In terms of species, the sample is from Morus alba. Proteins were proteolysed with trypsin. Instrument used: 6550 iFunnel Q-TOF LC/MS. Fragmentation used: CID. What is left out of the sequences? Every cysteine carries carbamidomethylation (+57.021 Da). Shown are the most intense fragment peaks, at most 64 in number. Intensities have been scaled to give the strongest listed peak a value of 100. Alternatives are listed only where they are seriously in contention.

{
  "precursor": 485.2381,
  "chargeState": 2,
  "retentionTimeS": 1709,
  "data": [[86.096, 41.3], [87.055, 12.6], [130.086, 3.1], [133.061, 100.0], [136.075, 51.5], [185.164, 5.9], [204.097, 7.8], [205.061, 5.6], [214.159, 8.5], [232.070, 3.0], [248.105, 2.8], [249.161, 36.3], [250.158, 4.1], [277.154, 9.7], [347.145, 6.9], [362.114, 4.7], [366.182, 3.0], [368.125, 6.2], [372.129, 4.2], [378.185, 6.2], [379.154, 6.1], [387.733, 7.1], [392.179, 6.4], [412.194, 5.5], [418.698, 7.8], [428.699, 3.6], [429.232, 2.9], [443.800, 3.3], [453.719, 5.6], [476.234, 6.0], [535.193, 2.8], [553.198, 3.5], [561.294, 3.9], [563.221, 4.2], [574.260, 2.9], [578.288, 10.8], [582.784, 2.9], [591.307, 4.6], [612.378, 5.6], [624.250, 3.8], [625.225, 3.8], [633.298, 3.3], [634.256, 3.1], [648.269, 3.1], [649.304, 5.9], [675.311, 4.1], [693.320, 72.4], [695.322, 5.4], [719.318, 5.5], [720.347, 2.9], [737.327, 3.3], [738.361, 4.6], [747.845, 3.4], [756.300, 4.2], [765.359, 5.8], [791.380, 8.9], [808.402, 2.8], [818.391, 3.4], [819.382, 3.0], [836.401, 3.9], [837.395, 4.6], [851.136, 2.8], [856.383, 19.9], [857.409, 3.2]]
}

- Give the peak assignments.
  578.288: y5; 693.320: y6 +D; 856.383: y7 +Y; 428.699: y7^2; 277.154: b2 +LY; 392.179: b3 +D; 130.086: y1-NH3; 675.311: y6-H2O; 249.161: a2; 476.234: parent-H2O^2; 86.096: immonium L/I; 136.075: immonium Y

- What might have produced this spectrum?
  * LYDSLCAK (0.95)

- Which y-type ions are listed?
  y5, y6 and y7.

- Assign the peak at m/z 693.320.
  That's y6 at m/z 693.320, in other words the last 6 residues (DSLCAK), charge 1+.

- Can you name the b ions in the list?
  b2 and b3.

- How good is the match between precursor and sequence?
  The m/z calculates to 485.2391, so the error is -2.1 ppm.